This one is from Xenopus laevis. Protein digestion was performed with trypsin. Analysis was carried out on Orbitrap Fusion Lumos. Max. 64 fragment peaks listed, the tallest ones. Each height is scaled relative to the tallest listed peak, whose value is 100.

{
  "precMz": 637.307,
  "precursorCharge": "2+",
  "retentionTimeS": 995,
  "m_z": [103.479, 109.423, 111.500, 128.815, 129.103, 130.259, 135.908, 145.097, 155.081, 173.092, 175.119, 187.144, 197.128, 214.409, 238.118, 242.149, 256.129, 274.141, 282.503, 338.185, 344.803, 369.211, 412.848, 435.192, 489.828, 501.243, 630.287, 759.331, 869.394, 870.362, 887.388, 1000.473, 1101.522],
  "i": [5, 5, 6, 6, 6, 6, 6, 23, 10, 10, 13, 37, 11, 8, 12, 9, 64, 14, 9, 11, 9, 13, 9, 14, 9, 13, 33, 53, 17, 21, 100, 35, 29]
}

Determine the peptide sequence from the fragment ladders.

Charge 2+ and m/z 637.307 put the neutral mass of the precursor at 1272.599 Da.

The y ladder begins at 19.018 (water plus a proton) and is read from the C-terminus:
y1 175.119: +156.101 = R
y2 338.185: +163.066 = Y
y3 501.243: +163.058 = Y
y4 630.287: +129.044 = E
y5 759.331: +129.044 = E
y6 887.388: +128.057 = Q
y7 1000.473: +113.085 = L/I
y8 1101.522: +101.049 = T
What remains between the final y ion and the whole peptide (MH+)? 172.08 = a mass that would fit A + T

The b-ion series, read from the N-terminus, with a start of 1.007 (one proton):
b2 173.092: +172.085 = a mass that would fit A + T
b3 274.141: +101.049 = T

So far the sequence reads [172.085]TLQEEYYR, with masses in place of the unread parts. Each L may be isoleucine.

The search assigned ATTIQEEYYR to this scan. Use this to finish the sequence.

The gap of 172.085 is AT, calculated 172.085.
Peptide mass: 1272.599 Da (calculated).

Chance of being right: 0.99
Peak identities: {"a2": 145.097, "b2-H2O": 155.081, "b2": 173.092, "y1": 175.119, "internal IQ": 242.149, "b3-H2O": 256.129, "b3": 274.141, "y2": 338.185, "b4-H2O": 369.211, "y6-H2O^2": 435.192, "y3": 501.243, "y4": 630.287, "y5": 759.331, "y6-NH3": 870.362, "y6": 887.388, "y7": 1000.473, "y8": 1101.522}